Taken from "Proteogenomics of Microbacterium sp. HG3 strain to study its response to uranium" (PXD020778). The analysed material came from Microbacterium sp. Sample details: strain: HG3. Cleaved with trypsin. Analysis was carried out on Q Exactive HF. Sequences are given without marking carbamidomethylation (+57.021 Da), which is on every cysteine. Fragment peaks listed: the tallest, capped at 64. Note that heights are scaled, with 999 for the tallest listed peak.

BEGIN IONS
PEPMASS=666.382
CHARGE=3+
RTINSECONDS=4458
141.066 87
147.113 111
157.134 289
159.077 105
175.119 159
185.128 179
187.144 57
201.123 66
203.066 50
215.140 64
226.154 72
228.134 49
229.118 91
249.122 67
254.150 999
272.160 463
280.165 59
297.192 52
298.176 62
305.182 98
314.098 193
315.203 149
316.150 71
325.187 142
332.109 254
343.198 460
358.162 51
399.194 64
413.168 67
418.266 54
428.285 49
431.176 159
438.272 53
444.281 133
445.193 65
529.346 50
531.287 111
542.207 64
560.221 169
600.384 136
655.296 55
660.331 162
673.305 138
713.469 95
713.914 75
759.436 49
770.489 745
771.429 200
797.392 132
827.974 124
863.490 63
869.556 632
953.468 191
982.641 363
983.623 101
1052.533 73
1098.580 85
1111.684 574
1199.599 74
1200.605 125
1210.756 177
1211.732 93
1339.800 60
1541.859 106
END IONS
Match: GTLAIN[Deamidated]SEVEIVGLRPTVK
Conf.: confident
Molecular formula: C88H153N23O29
Intensity explained: 76%
Bonds covered: 15 of 18
Protein: Elongation factor Tu (tuf, A0ACD4B3X4)
Precursor neutral mass: 1996.124 Da
Fragment assignments: 147.113 (y1), 444.281 (y4), 600.384 (y5), 713.469 (y6), 770.489 (y7), 869.556 (y8), 982.641 (y9), 1111.684 (y10), 1210.756 (y11), 1339.800 (y12), 713.914 (y13^2+), 1541.859 (y14), 771.429 (y14^2+), 827.974 (y15^2+), 863.490 (y16^2+), 159.077 (b2), 272.160 (b3), 343.198 (b4), 141.066 (b2-18), 254.150 (b3-18), 325.187 (b4-18), 438.272 (b5-18), 315.203 (a4), 157.134 (int LA-28), 185.128 (int LA), 187.144 (int TL-28), 201.123 (int TV), 203.066 (int N[Deamidated]S), 215.140 (int TL), 229.118 (int IN[Deamidated]), 280.165 (int PTV-18), 298.176 (int PTV), 314.098 (int N[Deamidated]SE-18), 316.150 (int IN[Deamidated]S), 332.109 (int N[Deamidated]SE), 358.162 (int EVE), 431.176 (int N[Deamidated]SEV), 445.193 (int IN[Deamidated]SE)